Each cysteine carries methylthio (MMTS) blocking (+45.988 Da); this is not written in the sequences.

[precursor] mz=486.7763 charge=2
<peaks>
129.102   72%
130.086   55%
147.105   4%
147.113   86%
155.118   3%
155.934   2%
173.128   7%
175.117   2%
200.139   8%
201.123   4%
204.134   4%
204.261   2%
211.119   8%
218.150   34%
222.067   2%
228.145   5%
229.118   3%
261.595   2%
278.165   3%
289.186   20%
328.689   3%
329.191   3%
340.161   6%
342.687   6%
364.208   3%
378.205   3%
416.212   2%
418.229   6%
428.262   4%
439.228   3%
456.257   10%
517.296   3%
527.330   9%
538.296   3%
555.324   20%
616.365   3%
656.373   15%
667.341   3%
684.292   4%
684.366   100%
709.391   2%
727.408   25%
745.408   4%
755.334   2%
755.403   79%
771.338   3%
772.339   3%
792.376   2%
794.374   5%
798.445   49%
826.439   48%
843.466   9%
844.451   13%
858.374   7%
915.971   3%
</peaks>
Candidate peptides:
#1 AREVVEAAK - secure, 99%
Formula: C41H73N13O14; Theoretical neutral mass: 971.5400 Da; Precursor mass error: -2.0 ppm; Matched intensity: 89%; Protein: Nucleolar protein 56 (AXG93_2415s1090, A0A176VUP9); Neutral mass: 971.538 Da
Assigned peaks: 684.366 (b6), 147.113 (y1), 755.403 (b7), 129.102 (y1-H2O), 130.086 (y1-NH3), 798.445 (a8), 826.439 (b8), 218.150 (y2), 727.408 (a7), 555.324 (b5), 289.186 (y3), 656.373 (a6), 456.257 (b4), 527.330 (a5), 200.139 (y2-H2O), 211.119 (b2-NH3), 340.161 (b3-NH3), 418.229 (y4), 342.687 (b6²⁺), 228.145 (b2), 745.408 (y7), 201.123 (y2-NH3), 428.262 (a4), 439.228 (b4-NH3), 616.365 (y6), 329.191 (a3), 667.341 (b6-NH3), 278.165 (b5²⁺), 538.296 (b5-NH3), 229.118 (EV internal), 517.296 (y5), 378.205 (b7²⁺)

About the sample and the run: Derived from Marchantia polymorpha. Proteins were subjected to digestion with trypsin. Spectra from Orbitrap Exploris 480, fragmentation method HCD.